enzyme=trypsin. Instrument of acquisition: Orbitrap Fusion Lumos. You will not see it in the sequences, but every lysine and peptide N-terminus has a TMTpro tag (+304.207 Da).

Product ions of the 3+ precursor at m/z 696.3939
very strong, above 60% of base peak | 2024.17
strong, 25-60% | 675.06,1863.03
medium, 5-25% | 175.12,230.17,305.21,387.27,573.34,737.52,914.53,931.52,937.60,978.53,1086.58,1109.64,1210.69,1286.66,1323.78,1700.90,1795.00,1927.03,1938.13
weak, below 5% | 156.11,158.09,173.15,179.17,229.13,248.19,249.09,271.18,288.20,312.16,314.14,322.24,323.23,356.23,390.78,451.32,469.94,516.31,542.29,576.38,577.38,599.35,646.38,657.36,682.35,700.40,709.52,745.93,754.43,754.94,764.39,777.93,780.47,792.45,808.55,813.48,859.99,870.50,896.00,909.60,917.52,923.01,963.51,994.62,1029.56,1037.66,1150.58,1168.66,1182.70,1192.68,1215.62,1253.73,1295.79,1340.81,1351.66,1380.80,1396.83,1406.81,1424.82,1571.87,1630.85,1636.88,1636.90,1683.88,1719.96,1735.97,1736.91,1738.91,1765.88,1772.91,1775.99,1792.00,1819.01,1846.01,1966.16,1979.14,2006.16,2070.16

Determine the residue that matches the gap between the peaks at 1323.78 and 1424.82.
Observed 101.04, residue mass 101.05, matched to threonine (T).

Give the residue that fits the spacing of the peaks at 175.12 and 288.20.
Gap 113.08: leucine or isoleucine (L/I), residue mass 113.08.

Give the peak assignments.
675.06 precursor-CH4SO(3+), 914.53 y8-CH4SO, 175.12 y1, 1109.64 b5, 1210.69 b6, 387.27 y3, 1086.58 y10-CH4SO, 1286.66 y12-CH4SO, 305.21 intact tag, 937.60 b3, 737.52 b1, 1700.90 b10, 1323.78 b7, 978.53 y8, 1406.81 b8-H2O, 1424.82 b8, 1636.90 b10-CH4SO, 700.40 y6-CH4SO, 271.18 y2-NH3, 1215.62 y11-CH4SO, 516.31 y4, 599.35 y5-CH4SO, 808.55 b2, 288.20 y2, 709.52 a1, 158.09 y1-NH3, 813.48 y7-CH4SO, 1150.58 y10, 1182.70 a6, 1735.97 b11-CH4SO, 1295.79 a7, 1029.56 y9-CH4SO, 1192.68 b6-H2O, 1396.83 a8, 909.60 a3, 1683.88 b10-NH3, 994.62 b4, 777.93 b9-NH3(2+), 764.39 y6, 1571.87 b9

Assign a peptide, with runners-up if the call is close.
KAEGDTLTM(ox)EVLR, confident, 99%

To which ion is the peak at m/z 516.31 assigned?
m/z 516.31 = y4; the last 4 residues (EVLR), charge 1+.